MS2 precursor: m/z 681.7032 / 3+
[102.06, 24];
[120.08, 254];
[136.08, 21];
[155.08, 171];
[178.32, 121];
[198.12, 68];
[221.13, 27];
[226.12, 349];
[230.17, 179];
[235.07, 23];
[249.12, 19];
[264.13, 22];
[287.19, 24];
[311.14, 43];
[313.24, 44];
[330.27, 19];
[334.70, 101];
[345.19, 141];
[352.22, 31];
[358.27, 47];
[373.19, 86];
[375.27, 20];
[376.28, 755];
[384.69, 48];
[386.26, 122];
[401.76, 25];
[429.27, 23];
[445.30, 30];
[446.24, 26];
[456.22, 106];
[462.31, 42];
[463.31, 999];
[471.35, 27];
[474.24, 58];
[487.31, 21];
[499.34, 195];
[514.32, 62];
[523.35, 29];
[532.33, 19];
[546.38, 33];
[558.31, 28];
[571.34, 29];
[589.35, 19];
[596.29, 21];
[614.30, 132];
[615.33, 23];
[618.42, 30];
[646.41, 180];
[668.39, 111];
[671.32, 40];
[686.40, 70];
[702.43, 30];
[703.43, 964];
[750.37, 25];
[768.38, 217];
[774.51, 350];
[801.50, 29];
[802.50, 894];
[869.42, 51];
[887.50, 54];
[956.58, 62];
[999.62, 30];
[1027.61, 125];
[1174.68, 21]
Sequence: [TMT6plex]-GVLFGVPGAFTPGC[Trioxidation]SK[TMT6plex]
Probability: 90%
Mods: a TMT 6/10/11-plex tag on the N-terminus, trioxidation on C14 and a TMT 6/10/11-plex tag on K16; Molecular formula: C87[13C]8H149N19[15N]2O26S; Calculated monoisotopic mass: 2042.0912 Da; Mass error: -1.7 ppm; Share of listed intensity explained: 82%; Bond coverage: 14 of 15; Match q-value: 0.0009; From protein: Peroxiredoxin-5, mitochondrial (Prdx5, P99029); Position in protein: 83-98
Marked peaks: y(1) +K[TMT6plex] (376.28), y(2) +S (463.31), y(3) +C[Trioxidation] (614.30), y(4) +G (671.32), y(5) +P (768.38), y(5)++ (384.69), y(6) +T (869.42), b(1) +[TMT6plex]-G (287.19), b(2) +V (386.26), b(3) +L (499.34), b(4) +F (646.41), b(5) +G (703.43), b(6) +V (802.50), b(8) +PG (956.58), b(9) +A (1027.61), b(10) +F (1174.68), y(2)-H2O (445.30), y(3)-H2O (596.29), y(5)-H2O (750.37), a(2) (358.27), a(3) (471.35), a(4) (618.42), a(6) (774.51), a(9) (999.62), internal PG (155.08), internal FT-CO (221.13), internal PGA (226.12), internal FT (249.12), internal PGAF (373.19), internal PGAFT (474.24), immonium F (120.08), intact tag (230.17)

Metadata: The sample comes from Mus musculus. Enzyme: trypsin. The instrument was Orbitrap Fusion Lumos.